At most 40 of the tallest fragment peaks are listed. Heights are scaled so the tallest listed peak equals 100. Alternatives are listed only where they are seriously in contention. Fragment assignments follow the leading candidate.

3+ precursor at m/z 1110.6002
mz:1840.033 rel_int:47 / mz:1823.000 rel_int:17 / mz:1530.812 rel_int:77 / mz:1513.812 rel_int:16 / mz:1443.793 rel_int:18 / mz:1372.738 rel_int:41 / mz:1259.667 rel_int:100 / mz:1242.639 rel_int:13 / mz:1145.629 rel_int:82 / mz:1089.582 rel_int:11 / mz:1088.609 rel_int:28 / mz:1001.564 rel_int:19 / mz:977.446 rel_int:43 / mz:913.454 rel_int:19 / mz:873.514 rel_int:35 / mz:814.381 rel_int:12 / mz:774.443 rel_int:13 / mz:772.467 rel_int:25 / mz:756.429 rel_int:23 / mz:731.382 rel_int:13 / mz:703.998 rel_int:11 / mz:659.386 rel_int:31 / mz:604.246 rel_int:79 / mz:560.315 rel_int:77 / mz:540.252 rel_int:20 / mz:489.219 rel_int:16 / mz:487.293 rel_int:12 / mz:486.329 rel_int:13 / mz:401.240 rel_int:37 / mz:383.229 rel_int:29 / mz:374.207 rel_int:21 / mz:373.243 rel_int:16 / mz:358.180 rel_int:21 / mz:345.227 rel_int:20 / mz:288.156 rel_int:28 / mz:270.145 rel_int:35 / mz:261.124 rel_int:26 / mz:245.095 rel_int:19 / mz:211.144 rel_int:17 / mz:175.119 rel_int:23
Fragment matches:
175.12  y1 +R
345.23  y3 +GL
560.32  y5 +SQ
659.39  y6 +V
772.47  y7 +L
873.51  y8 +T
1001.56  y9 +Q
1088.61  y10 +S
1145.63  y11 +G
1259.67  y12 +N
1443.79  y14 +AL
1530.81  y15 +S
1840.03  y18 +PLV
288.16  b3 +LSS
401.24  b4 +L
774.44  b7 +LPY
1242.64  y12-NH3
1513.81  y15-NH3
1823.00  y18-NH3
270.15  b3-H2O
383.23  b4-H2O
756.43  b7-H2O
373.24  a4
211.14  int. LP
245.10  int. PM[Oxidation]
261.12  int. PY
358.18  int. LPM[Oxidation]
374.21  int. LPY
487.29  int. LLPY
489.22  int. PM[Oxidation]LM
604.25  int. PM[Oxidation]LMD
731.38  int. PYLPM[Oxidation]L
Possible peptides:
* LSSLLPYLPM[Oxidation]LMDPLVSALNGSQTLVSQGLR [0.55]
* LSSLLPYLPMLM[Oxidation]DPLVSALNGSQTLVSQGLR [0.45]
Protein: Transformation/transcription domain-associated protein (TRRAP, Q9Y4A5) | Location: 817-847 | Species: Homo sapiens | Measured neutral mass: 3328.779 Da

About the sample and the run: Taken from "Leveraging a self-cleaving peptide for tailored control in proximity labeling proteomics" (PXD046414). This sample is of Homo sapiens origin. Conditions of this sample: material: cells; extract: streptavidin pull-down of biotinylated proteins. The protease here was trypsin. MS/MS acquired on Q Exactive HF. Note that fragments of known charge are reported as if singly charged.